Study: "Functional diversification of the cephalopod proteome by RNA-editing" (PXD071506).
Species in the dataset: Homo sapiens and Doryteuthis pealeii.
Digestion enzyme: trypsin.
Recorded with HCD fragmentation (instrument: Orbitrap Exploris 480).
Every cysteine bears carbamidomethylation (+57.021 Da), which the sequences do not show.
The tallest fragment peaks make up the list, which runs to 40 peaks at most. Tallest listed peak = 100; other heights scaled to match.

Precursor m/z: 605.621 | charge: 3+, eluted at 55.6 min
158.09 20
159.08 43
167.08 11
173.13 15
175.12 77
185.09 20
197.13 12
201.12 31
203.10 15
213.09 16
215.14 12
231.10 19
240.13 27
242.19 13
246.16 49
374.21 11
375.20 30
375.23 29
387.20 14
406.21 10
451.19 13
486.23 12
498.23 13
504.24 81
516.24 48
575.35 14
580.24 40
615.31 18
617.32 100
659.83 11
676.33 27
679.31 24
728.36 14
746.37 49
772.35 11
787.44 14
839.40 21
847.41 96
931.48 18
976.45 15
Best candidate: SAIKEM[Oxidation]YETELEEAR
P(correct): 0.99
Other contenders: none
Modified residues: oxidation on M6
Calculated mass: 1813.8404 Da
Share of listed intensity explained: 64%
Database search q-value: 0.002
Measured neutral mass: 1813.841 Da
Peptide ends: one end was not made by the enzyme
Annotation:
m/z 175.12: y1
m/z 246.16: y2
m/z 375.20: y3
m/z 504.24: y4
m/z 617.32: y5
m/z 746.37: y6
m/z 847.41: y7
m/z 976.45: y8
m/z 772.35: y12^2
m/z 159.08: b2
m/z 676.33: b6
m/z 839.40: b7
m/z 158.09: y1-17
m/z 486.23: y4-18
m/z 728.36: y6-18
m/z 203.10: int(ET-28)
m/z 213.09: int(ET-18)
m/z 231.10: int(ET)
m/z 242.19: int(IK)